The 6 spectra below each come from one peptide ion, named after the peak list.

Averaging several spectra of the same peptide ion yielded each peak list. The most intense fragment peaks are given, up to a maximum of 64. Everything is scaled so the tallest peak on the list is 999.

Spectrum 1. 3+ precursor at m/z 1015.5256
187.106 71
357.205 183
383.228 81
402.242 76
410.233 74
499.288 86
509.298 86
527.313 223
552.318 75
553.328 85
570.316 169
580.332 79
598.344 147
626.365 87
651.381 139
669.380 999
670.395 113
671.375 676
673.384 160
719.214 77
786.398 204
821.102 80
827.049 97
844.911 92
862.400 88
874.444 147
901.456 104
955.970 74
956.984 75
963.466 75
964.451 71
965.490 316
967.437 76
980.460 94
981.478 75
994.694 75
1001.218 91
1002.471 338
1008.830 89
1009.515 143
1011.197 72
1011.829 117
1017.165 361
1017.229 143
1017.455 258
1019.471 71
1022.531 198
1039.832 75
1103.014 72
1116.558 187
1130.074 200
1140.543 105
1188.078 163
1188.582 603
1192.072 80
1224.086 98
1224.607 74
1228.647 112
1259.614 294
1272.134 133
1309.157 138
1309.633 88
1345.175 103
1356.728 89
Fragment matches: 669.380 [b(8)]; 671.375 [y(7)]; 1188.582 [y(24)++]; 1002.471 [y(10)]; 965.490 [b(21)++]; 1259.614 [y(26)++]; 527.313 [b(6)]; 786.398 [y(8)]; 1130.074 [b(24)++]; 357.205 [b(4)]; 598.344 [b(7)]; 1009.515 [p-H2O+++]; 651.381 [b(8)-H2O]; 1309.157 [y(27)++]; 670.395 [b(8) isotope]; 1228.647 [y(12)]; 901.456 [y(19)++]; 1224.086 [y(25)++]; 844.911 [y(18)++]; 1356.728 [b(14)]; 509.298 [b(6)-H2O]; 580.332 [b(7)-H2O]; 402.242 [y(4)]; 410.233 [b(5)-H2O]; 1224.607 [y(25)++ isotope]; 187.106 [b(2)]
Rank 1: VSAVAVAAPPGHWIGAGGSMILESDPATGAVR, high, 90%
Elemental formula: C134H214N38O41S; Calculated mass: 3043.5549 Da

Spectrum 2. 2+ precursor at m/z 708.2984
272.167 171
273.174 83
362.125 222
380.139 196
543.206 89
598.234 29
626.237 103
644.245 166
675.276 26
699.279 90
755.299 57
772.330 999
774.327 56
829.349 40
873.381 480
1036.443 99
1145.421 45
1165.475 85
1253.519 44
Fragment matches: 772.330 [y(6)]; 873.381 [y(7)]; 362.125 [b(3)-H2O]; 380.139 [b(3)]; 272.167 [y(2)]; 644.245 [b(5)]; 626.237 [b(5)-H2O]; 1036.443 [y(8)]; 699.279 [p-H2O++]; 1165.475 [y(9)]; 755.299 [y(6)-NH3]; 675.276 [y(5)]
Rank 1: YSEYTPC(cam)QDPR, very high, 99%
Elemental formula: C60H86N16O22S; Calculated mass: 1414.5823 Da

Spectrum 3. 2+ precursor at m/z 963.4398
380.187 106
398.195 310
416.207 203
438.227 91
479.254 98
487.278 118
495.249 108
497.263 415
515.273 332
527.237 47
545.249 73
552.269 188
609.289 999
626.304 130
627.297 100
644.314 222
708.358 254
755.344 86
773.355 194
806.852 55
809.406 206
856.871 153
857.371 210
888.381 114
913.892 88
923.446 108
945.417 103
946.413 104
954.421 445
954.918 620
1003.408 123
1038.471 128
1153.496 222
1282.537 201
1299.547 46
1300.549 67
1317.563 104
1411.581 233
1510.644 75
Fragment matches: 609.289 [y(6)]; 954.918 [p-NH3++]; 954.421 [p-H2O++]; 497.263 [b(5)-H2O]; 515.273 [b(5)]; 398.195 [b(4)-H2O]; 708.358 [y(7)]; 1411.581 [y(13)]; 1153.496 [y(11)]; 644.314 [b(6)]; 857.371 [y(16)++ isotope]; 809.406 [y(8)]; 416.207 [b(4)]; 1282.537 [y(12)]; 773.355 [b(7)]; 552.269 [y(5)]; 856.871 [y(16)++]; 626.304 [b(6)-H2O]; 1038.471 [y(10)]; 1003.408 [b(9)]; 487.278 [a(5)]; 888.381 [b(8)]; 495.249 [y(4)]; 923.446 [y(9)]; 1317.563 [b(12)]; 627.297 [b(6)-H2O isotope]; 438.227 [y(3)]; 913.892 [y(17)++]; 755.344 [b(7)-H2O]; 1510.644 [y(14)]; 1300.549 [b(12)-H2O isotope]; 1299.547 [b(12)-H2O]
Rank 1: VNTTVEEDDNTVGGGYQK, very high, 99%
Elemental formula: C79H124N22O34; Calculated mass: 1924.8650 Da

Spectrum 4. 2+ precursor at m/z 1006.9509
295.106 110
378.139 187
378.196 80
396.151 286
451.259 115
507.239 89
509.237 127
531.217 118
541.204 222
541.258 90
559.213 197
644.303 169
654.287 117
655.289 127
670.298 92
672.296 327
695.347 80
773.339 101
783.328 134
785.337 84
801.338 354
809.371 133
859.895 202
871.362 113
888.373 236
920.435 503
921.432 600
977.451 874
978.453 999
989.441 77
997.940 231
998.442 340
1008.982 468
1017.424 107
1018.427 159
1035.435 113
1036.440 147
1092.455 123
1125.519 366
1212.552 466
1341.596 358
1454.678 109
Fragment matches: 978.453 [y(8)]; 921.432 [y(7)]; 1212.552 [y(10)]; 1125.519 [y(9)]; 1341.596 [y(11)]; 801.338 [b(6)]; 998.442 [p-NH3++]; 672.296 [b(5)]; 396.151 [b(3)]; 888.373 [b(7)]; 997.940 [p-H2O++]; 541.204 [b(4)-H2O]; 859.895 [y(14)++]; 559.213 [b(4)]; 378.139 [b(3)-H2O]; 644.303 [a(5)]; 783.328 [b(6)-H2O]; 809.371 [y(13)++]; 509.237 [internal MTYL]; 1092.455 [b(9)]; 531.217 [a(4)]; 654.287 [b(5)-H2O]; 451.259 [y(3)]; 1035.435 [b(8)]; 295.106 [b(2)]; 1454.678 [y(12)]; 1017.424 [b(8)-H2O]; 773.339 [a(6)]; 507.239 [internal TYLE]; 695.347 [y(5)]; 378.196 [internal TYL]
Rank 1: YMTYLESFGPEEN(deam)YLR, very high, 99%
Elemental formula: C92H129N19O30S; Calculated mass: 2011.8873 Da

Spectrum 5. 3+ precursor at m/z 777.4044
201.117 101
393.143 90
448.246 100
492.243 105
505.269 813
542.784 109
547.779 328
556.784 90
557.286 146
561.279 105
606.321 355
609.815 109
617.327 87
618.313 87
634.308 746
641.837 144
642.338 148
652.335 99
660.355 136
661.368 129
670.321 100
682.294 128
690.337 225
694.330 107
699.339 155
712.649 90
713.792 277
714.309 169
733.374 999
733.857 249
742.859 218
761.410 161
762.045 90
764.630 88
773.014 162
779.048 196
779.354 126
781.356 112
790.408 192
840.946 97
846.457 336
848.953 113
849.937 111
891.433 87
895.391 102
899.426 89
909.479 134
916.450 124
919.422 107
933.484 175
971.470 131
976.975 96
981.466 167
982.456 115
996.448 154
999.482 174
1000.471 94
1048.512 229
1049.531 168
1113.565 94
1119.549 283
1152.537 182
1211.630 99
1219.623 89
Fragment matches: 733.374 [y(7)]; 505.269 [y(5)]; 634.308 [y(6)]; 606.321 [b(11)++]; 846.457 [y(8)]; 547.779 [b(10)-H2O++]; 1119.549 [y(11)]; 733.857 [b(14)-H2O++]; 1048.512 [y(10)]; 690.337 [b(13)-H2O++]; 742.859 [b(14)++]; 790.408 [b(15)-H2O++]; 933.484 [y(9)]; 999.482 [b(9)]; 1049.531 [y(10) isotope]; 981.466 [b(9)-H2O]; 699.339 [b(13)++]; 642.338 [b(12)++ isotope]; 641.837 [b(12)++]; 971.470 [a(9)]; 916.450 [y(9)-NH3]; 982.456 [b(9)-NH3]; 609.815 [y(12)++]; 201.117 [internal SL]; 448.246 [y(4)]; 1211.630 [b(11)]; 976.975 [b(19)-NH3++]; 1000.471 [b(9) isotope]; 556.784 [b(10)++]
Rank 1: VAQHYGLETIVADSLVEGSVSR, high, 90%
Elemental formula: C101H164N28O35; Calculated mass: 2329.1914 Da

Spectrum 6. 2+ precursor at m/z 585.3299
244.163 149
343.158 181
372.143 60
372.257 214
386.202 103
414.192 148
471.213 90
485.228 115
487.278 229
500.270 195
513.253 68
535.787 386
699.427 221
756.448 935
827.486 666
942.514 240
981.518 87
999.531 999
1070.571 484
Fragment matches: 999.531 [y(10)]; 756.448 [y(7)]; 827.486 [y(8)]; 1070.571 [y(11)]; 535.787 [y(11)++]; 942.514 [y(9)]; 487.278 [y(4)]; 699.427 [y(6)]; 372.257 [y(3)]; 500.270 [y(10)++]; 343.158 [b(4)]; 244.163 [y(2)]; 414.192 [b(5)]; 386.202 [a(5)]; 471.213 [b(6)]; 981.518 [y(10)-H2O]
Rank 1: VAGDAGLVDKPK, very high, 99%
Elemental formula: C51H88N14O17; Calculated mass: 1168.6452 Da

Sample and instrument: Sample source (organism): Zea mays. Fragmentation mode: CID.